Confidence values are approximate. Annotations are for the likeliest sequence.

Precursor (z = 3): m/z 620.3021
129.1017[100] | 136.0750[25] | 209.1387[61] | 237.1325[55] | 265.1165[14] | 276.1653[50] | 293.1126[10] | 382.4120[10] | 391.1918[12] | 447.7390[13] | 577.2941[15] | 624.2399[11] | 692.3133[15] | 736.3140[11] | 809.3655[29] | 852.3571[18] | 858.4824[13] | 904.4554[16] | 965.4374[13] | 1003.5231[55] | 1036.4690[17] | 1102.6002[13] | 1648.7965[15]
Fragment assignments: 276.17: y(2); 391.19: y(3); 577.29: y(5); 692.31: y(6); 852.36: y(7); 965.44: y(8); 1036.47: y(9); 809.37: y(14)²⁺; 447.74: b(8)²⁺
Peptide: LKSEVHEALC(cam)DSVDTR, almost certain, 98%
Mods: carbamidomethylation on C10; Theoretical neutral mass: 1857.8891 Da; Mass error: -2.5 ppm; Explained intensity: 31%; Taxon: Caenorhabditis elegans; Observed mass: 1857.884 Da

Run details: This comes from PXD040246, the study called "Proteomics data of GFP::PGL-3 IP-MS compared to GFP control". Sample organism: Caenorhabditis elegans. Sample conditions: material: embryos; treatment: heat stress (26 °C); extract: GFP-Trap immunoprecipitation. Protease for the digest: trypsin. Fragmentation by HCD; spectra measured on Orbitrap Exploris 480.